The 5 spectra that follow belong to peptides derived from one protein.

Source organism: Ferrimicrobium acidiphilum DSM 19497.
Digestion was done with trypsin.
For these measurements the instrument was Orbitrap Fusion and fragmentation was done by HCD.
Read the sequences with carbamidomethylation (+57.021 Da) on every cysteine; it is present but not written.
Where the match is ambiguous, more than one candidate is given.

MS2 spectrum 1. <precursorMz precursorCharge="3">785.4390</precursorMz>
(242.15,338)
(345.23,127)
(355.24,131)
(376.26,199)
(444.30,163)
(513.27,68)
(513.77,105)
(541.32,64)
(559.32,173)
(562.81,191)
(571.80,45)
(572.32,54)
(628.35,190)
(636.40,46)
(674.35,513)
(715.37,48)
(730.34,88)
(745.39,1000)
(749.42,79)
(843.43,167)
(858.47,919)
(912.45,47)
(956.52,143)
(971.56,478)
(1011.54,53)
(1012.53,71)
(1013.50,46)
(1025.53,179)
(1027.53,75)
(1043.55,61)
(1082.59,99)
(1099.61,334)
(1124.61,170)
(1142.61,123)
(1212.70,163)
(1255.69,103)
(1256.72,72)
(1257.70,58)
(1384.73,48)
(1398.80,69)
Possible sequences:
* LQLMDELLSVLQLLADDVGLR 0.99
Ion assignments:
345.23 y3
444.30 y4
559.32 y5
674.35 y6
745.39 y7
858.47 y8
971.56 y9
1099.61 y10
1212.70 y11
1398.80 y13
242.15 b2
355.24 b3
730.34 b6
843.43 b7
956.52 b8
1043.55 b9
1142.61 b10
1255.69 b11
1082.59 y10-NH3
1025.53 b9-H2O
1124.61 b10-H2O

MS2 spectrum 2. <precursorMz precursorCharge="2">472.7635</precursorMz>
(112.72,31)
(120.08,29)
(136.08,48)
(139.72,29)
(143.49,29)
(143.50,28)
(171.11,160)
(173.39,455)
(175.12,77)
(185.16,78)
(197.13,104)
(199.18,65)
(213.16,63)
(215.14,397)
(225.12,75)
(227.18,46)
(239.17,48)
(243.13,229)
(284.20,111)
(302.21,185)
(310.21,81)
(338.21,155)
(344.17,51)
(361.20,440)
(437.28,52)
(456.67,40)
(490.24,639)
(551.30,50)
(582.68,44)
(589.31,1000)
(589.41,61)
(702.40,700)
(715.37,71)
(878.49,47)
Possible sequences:
* ELIVEWR 0.99
Ion assignments:
175.12 y1
361.20 y2
490.24 y3
589.31 y4
702.40 y5
243.13 b2
344.17 y2-NH3
225.12 b2-H2O
338.21 b3-H2O
437.28 b4-H2O
215.14 a2
185.16 IV-CO internal
199.18 LI-CO internal
213.16 IV internal
227.18 LI internal

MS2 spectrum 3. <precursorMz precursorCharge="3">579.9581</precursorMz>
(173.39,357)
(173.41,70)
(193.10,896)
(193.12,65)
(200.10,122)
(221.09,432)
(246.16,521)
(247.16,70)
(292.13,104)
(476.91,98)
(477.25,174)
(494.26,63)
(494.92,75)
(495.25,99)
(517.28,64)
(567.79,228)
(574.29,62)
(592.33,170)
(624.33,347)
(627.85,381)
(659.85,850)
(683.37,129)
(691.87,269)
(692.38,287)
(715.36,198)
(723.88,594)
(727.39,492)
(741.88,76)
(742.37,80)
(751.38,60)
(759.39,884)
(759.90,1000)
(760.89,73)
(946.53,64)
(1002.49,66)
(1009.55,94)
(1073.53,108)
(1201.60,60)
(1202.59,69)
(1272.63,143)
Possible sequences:
* GYAQAIM[Oxidation]IELDRDAR 0.99
Ion assignments:
246.16 y2
517.28 y4
494.26 y8 2+
567.79 y9 2+
624.33 y10 2+
659.85 y11 2+
723.88 y12 2+
759.39 y13 2+
221.09 b2
292.13 b3
727.39 y6-H2O
592.33 y10-CH4SO 2+
627.85 y11-CH4SO 2+
691.87 y12-CH4SO 2+
715.36 y12-NH3 2+
193.10 a2
574.29 precursor-NH3 3+
200.10 AQ internal
692.38 y12-CH4SO 2+ iso1
759.90 y13 2+ iso1

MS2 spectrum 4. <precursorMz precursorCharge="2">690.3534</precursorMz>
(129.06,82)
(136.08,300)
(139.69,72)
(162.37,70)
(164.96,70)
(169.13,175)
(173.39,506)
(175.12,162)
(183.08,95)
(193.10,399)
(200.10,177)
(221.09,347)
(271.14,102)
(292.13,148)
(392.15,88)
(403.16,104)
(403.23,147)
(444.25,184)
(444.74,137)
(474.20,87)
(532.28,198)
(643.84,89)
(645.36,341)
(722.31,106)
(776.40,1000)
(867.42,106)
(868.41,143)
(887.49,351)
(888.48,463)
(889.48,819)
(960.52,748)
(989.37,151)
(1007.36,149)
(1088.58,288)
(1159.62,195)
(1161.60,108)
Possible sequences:
* GYAQAIMIELDR 0.99
Ion assignments:
175.12 y1
403.23 y3
532.28 y4
645.36 y5
776.40 y6
889.48 y7
960.52 y8
1088.58 y9
1159.62 y10
221.09 b2
292.13 b3
403.16 b4-NH3
474.20 b5-NH3
193.10 a2
200.10 AQ internal
271.14 AQA internal
136.08 immonium Y

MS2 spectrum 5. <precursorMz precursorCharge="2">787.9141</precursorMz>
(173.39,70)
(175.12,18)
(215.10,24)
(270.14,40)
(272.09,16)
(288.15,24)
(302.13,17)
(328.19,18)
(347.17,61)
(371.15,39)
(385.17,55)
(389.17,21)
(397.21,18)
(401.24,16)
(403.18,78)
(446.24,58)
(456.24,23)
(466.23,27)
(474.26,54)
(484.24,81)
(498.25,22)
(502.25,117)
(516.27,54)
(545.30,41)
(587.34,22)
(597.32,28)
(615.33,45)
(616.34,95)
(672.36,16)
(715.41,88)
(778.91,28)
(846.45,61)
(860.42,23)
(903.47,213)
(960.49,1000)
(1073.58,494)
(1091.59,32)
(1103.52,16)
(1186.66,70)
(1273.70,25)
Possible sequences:
* VDSSLIGGMVAVVGDR 0.99
Ion assignments:
175.12 y1
347.17 y3
446.24 y4
545.30 y5
616.34 y6
715.41 y7
846.45 y8
903.47 y9
960.49 y10
1073.58 y11
1186.66 y12
1273.70 y13
215.10 b2
302.13 b3
389.17 b4
502.25 b5
615.33 b6
672.36 b7
860.42 b9
371.15 b4-H2O
484.24 b5-H2O
597.32 b6-H2O
474.26 a5
587.34 a6
778.91 precursor-H2O 2+
270.14 SSL-H2O internal
288.15 SSL internal
401.24 SSLI internal
403.18 DSSL internal

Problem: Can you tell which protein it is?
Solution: ATP synthase subunit delta (atpD2, A0A0D8FWA4).

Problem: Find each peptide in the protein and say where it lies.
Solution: GYAQAIMIELDR (119-130), GYAQAIMIELDRDAR (119-133), LQLMDELLSVLQLLADDVGLR (134-154), ELIVEWR (246-252), VDSSLIGGMVAVVGDR (253-268).

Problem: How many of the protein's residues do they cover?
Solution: 59 of its 288 residues (20%).